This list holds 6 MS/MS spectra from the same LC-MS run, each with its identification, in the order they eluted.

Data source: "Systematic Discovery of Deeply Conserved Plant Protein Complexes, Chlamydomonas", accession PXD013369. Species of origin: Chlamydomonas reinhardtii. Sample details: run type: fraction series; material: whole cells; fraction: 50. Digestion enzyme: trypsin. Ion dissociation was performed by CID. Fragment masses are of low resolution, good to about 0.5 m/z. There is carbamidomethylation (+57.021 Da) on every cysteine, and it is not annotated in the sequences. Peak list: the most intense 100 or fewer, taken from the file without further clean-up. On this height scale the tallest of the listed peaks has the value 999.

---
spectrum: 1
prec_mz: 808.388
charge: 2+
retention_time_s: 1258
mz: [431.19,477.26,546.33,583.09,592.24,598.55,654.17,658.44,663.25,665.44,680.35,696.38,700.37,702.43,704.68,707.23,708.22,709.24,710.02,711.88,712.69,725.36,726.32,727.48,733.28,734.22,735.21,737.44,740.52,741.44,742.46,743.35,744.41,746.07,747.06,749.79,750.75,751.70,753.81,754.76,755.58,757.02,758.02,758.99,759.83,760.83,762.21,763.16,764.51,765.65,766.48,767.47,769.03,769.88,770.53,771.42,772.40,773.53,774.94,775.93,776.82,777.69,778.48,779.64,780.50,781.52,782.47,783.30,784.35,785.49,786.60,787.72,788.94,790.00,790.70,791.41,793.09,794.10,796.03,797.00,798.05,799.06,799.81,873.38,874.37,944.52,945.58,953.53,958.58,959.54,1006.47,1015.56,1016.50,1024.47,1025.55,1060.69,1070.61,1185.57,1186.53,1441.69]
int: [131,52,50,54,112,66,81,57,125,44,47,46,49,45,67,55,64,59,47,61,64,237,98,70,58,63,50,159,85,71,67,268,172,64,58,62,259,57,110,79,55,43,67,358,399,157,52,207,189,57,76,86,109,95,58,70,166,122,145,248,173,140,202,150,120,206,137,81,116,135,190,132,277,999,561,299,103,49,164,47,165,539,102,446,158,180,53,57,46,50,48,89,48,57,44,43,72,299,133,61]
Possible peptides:
  AAGGADGTAAPIAN[+0.9840]GTSGR (95%)
Modifications: deamidation on N14 | Calculated mass: 1614.7598 Da | Stretches of unproven order: A5-T8, P11-I12, G15-G18
Annotation: y5 at 477.26, y6 at 592.24, y7 at 663.25, y9 at 873.38, y10 at 944.52, y11 at 1015.56, y15^2 at 680.35, y17^2 at 737.44, b10 at 743.35, b12 at 953.53, b13 at 1024.47, b18 at 1441.69, b9-H2O at 654.17, b10-H2O at 725.36, b13-H2O at 1006.47, precursor-H2O^2 at 799.06, b10-H2O iso1 at 726.32, y9 iso1 at 874.37, y10 iso1 at 945.58, y11 iso1 at 1016.50, b13 iso1 at 1025.55

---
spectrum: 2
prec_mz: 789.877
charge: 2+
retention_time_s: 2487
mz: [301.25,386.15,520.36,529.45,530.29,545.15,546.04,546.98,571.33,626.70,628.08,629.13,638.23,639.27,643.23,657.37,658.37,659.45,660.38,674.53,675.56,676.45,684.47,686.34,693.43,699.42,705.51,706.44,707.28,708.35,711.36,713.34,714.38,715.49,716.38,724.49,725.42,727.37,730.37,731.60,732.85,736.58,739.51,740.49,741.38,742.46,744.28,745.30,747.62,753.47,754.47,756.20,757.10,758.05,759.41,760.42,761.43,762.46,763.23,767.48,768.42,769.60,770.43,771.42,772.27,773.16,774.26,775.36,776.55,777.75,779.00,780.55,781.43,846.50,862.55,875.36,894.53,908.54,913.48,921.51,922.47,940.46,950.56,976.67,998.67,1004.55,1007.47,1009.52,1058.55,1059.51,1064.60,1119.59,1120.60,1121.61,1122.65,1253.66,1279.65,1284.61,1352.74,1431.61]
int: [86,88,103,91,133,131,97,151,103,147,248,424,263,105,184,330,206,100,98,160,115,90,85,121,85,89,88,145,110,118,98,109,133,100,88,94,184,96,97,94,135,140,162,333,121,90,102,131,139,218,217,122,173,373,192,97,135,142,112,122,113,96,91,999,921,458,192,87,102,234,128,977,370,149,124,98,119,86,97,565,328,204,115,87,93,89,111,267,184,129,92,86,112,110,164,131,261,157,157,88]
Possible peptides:
  VGFTDHPADCLAFK at M+1 (99%)
Modifications: only the fixed ones | Calculated mass: 1576.7344 Da | Stretches of unproven order: V1-G2, F3-D5, P7-A8, C10-A12
Annotation: y6 at 753.47, y8 at 921.51, y9 at 1058.55, y12^2 at 711.36, b5 at 520.36, b6 at 657.37, b9 at 940.46, b12 at 1284.61, b13 at 1431.61, precursor-H2O^2 at 780.55, y8 iso1 at 922.47, y9 iso1 at 1059.51

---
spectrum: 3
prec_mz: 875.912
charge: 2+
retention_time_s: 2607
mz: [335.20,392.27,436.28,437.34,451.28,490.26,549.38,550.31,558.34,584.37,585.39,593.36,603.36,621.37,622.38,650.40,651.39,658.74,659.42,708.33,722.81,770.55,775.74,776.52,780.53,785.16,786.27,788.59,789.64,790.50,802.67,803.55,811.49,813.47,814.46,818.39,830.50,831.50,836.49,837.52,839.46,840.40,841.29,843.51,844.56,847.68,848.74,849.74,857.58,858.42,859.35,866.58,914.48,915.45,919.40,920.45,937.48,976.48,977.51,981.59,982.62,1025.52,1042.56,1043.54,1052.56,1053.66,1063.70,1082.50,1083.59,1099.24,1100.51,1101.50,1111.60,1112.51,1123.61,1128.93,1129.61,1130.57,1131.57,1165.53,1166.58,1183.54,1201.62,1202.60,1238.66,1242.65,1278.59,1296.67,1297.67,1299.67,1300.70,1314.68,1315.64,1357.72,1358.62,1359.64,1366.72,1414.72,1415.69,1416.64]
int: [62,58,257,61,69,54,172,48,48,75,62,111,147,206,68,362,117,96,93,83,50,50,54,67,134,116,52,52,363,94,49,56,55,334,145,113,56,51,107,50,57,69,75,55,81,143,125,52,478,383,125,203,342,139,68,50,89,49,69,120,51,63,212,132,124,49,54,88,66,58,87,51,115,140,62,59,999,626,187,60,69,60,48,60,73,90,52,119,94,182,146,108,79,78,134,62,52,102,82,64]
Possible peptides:
  TAYDGISQTYTLTCR at M+1 (99%)
Modifications: only the fixed ones | Calculated mass: 1748.8039 Da | Stretches of unproven order: T1-A2, C14-R15
Annotation: y2 at 335.20, y3 at 436.28, y4 at 549.38, y5 at 650.40, y6 at 813.47, y7 at 914.48, y8 at 1042.56, y9 at 1129.61, y10 at 1242.65, y11 at 1299.67, y12 at 1414.72, y13^2 at 789.64, b4 at 451.28, b6 at 621.37, b7 at 708.33, b8 at 836.49, b9 at 937.48, b10 at 1100.51, b11 at 1201.62, b12 at 1314.68, y8-NH3 at 1025.52, y9-H2O at 1111.60, b5-H2O at 490.26, b6-H2O at 603.36, b8-H2O at 818.39, b9-H2O at 919.40, b10-H2O at 1082.50, b11-H2O at 1183.54, b12-H2O at 1296.67, a6 at 593.36, precursor-H2O^2 at 866.58, y3 iso1 at 437.34, y4 iso1 at 550.31, b6 iso1 at 622.38, y5 iso1 at 651.39, y6 iso1 at 814.46, b8 iso1 at 837.52, y7 iso1 at 915.45, y8 iso1 at 1043.54, b10 iso1 at 1101.50, y9 iso1 at 1130.57, y11 iso1 at 1300.70, b12 iso1 at 1315.64

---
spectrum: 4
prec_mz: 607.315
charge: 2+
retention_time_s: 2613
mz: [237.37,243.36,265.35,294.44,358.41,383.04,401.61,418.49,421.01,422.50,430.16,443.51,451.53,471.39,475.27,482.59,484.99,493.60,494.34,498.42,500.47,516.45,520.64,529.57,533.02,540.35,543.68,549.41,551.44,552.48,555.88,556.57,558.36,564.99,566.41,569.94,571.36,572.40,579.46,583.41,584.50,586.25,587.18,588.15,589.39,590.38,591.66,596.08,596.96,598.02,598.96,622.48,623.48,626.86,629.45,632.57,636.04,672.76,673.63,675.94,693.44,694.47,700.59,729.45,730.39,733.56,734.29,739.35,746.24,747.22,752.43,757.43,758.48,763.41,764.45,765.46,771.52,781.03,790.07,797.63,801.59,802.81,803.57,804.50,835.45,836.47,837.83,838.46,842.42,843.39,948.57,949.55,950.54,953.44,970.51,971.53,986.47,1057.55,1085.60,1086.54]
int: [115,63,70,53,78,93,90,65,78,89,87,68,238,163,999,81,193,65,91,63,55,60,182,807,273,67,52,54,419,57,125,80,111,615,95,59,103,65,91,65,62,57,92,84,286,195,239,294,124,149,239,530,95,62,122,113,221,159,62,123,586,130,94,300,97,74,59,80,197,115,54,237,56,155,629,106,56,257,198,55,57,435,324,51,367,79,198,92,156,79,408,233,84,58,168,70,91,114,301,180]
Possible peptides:
  KDQIYDIYR (85%)
  other (15%)
Modifications: none | Calculated mass: 1212.6139 Da | Stretches of unproven order: I7-R9
Annotation: y3 at 451.53, y4 at 566.41, y5 at 729.45, y6 at 842.42, y7 at 970.51, y8 at 1085.60, b6 at 763.41, y4-NH3 at 549.41, y5 iso1 at 730.39, y6 iso1 at 843.39, y7 iso1 at 971.53, y8 iso1 at 1086.54

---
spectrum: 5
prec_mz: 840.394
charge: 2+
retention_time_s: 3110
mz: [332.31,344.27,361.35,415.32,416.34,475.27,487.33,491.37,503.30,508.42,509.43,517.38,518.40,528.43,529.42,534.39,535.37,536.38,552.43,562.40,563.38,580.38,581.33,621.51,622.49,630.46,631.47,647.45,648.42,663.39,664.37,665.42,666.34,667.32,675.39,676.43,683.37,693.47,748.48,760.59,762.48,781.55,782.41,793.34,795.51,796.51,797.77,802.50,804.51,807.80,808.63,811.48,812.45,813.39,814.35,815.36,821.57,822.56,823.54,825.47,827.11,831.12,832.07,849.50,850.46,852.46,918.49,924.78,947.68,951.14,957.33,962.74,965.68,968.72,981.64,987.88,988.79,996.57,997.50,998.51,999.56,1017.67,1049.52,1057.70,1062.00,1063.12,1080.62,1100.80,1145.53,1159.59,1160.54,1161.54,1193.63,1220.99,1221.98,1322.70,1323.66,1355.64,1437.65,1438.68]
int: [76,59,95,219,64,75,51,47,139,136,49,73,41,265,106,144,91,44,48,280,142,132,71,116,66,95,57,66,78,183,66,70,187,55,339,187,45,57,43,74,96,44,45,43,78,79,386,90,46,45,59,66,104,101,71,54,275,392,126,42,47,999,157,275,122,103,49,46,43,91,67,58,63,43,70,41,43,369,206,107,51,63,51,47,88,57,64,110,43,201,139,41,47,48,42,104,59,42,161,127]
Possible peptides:
  QIDYYFSVENLCK at M+1 (99%)
Modifications: only the fixed ones | Calculated mass: 1677.7709 Da | Stretches of unproven order: Q1-I2, N10-K13
Annotation: y4 at 534.39, y5 at 663.39, y6 at 762.48, y7 at 849.50, y8 at 996.57, y9 at 1159.59, y9^2 at 580.38, y10 at 1322.70, y11 at 1437.65, b5 at 683.37, b9 at 1145.53, y4-NH3 at 517.38, b4-NH3 at 503.30, b5-H2O at 665.42, b5-NH3 at 666.34, b6-H2O at 812.45, b11-NH3 at 1355.64, precursor-H2O^2 at 831.12, y5 iso1 at 664.37, b5-NH3 iso1 at 667.32, y7 iso1 at 850.46, y8 iso1 at 997.50, y9 iso1 at 1160.54, y10 iso1 at 1323.66, y11 iso1 at 1438.68

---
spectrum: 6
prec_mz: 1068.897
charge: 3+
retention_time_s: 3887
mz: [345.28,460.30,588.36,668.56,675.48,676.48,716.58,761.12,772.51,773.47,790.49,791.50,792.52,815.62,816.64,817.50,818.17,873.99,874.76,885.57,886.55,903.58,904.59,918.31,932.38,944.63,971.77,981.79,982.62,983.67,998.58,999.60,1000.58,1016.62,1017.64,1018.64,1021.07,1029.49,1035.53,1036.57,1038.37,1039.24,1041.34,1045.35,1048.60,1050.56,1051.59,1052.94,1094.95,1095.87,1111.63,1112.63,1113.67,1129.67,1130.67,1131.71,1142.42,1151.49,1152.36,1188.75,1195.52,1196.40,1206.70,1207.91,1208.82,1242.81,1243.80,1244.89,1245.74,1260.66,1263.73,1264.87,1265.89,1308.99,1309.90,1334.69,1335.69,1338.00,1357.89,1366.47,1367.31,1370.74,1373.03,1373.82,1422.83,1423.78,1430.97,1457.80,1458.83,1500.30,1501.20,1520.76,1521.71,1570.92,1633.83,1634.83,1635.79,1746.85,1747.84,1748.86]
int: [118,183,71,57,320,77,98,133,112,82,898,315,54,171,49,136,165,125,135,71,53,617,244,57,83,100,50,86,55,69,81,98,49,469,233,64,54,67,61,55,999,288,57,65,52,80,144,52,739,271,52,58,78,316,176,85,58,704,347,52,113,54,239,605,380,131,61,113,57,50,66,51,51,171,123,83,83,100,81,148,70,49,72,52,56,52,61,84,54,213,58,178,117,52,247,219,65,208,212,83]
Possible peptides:
  IVFLGGEVEDFGADAIISQLLLLDSQDPTK at M+1 (99%)
Modifications: none | Calculated mass: 3202.6649 Da | Stretches of unproven order: I1-F3, G6-E7, D10-F11, D14-A15, P28-K30
Annotation: y3 at 345.28, y4 at 460.30, y5 at 588.36, y6 at 675.48, y7 at 790.49, y8 at 903.58, y9 at 1016.62, y10 at 1129.67, y11 at 1242.81, y12 at 1370.74, y13 at 1457.80, y14 at 1570.92, y22^2 at 1195.52, y23^2 at 1244.89, y25^2 at 1338.00, y26^2 at 1366.47, y27^2 at 1422.83, b8 at 815.62, b9 at 944.63, b11 at 1206.70, b12 at 1263.73, b13 at 1334.69, b15 at 1520.76, b15^2 at 761.12, b16 at 1633.83, b16^2 at 817.50, b17 at 1746.85, b17^2 at 873.99, b19^2 at 981.79, b20^2 at 1038.37, b21^2 at 1094.95, b22^2 at 1151.49, b23^2 at 1207.91, b25^2 at 1308.99, b26^2 at 1373.03, y7-H2O at 772.51, y8-H2O at 885.57, y9-H2O at 998.58, y10-H2O at 1111.63, y10-NH3 at 1112.63, b11-H2O at 1188.75, y19^2 or y9-NH3 at 999.60, y6 iso1 at 676.48, y7 iso1 at 791.50, b8 iso1 at 816.64, y8 iso1 at 904.59, y9 iso1 at 1017.64, y11 iso1 at 1243.80, b12 iso1 at 1264.87, b13 iso1 at 1335.69, y13 iso1 at 1458.83, b15 iso1 at 1521.71, b16 iso1 at 1634.83, b17 iso1 at 1747.84